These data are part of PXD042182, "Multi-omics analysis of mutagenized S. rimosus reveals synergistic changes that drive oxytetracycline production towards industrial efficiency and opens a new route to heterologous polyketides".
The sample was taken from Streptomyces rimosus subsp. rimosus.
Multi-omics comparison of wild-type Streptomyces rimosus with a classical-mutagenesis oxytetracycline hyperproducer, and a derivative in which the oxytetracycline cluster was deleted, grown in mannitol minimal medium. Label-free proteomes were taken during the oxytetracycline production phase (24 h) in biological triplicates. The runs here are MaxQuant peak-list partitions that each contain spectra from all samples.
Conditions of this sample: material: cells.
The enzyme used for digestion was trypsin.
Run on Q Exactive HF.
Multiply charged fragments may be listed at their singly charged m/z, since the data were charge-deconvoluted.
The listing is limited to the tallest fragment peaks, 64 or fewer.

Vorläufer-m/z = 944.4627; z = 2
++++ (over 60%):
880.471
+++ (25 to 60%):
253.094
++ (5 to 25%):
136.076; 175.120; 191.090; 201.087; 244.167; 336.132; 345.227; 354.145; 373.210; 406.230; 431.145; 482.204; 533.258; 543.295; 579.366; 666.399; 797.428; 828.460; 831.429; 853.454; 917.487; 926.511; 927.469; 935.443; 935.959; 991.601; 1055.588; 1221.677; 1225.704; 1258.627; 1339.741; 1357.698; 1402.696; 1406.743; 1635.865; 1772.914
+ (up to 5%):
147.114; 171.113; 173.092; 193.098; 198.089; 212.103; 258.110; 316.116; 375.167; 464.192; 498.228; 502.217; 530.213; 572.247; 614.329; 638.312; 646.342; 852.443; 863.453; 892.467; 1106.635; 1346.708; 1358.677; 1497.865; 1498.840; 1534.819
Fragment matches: 147.114 y1 +K | 579.366 y4 +IYR | 991.601 y8 | 1106.635 y9 +D | 1221.677 y10 +D | 1406.743 y12 +GQ | 1534.819 y13 +Q | 1635.865 y14 +T | 1772.914 y15 +H | 253.094 b2 +DH | 354.145 b3 +T | 482.204 b4 +Q | 336.132 b3-18 | 464.192 b4-18 | 935.959 p-17^2 | 136.076 imm(Y)
Rank 1: DHTQGQDDALLDIYRK, 99%
PTMs: none | Elemental formula: C80H126N24O29 | Precursor mass error: -0.7 ppm | Source protein: DNA-directed RNA polymerase subunit beta (rpoB, A0ABY3Z409) | Location: 253-268 | Organism: Streptomyces rimosus | Precursor neutral mass: 1886.911 Da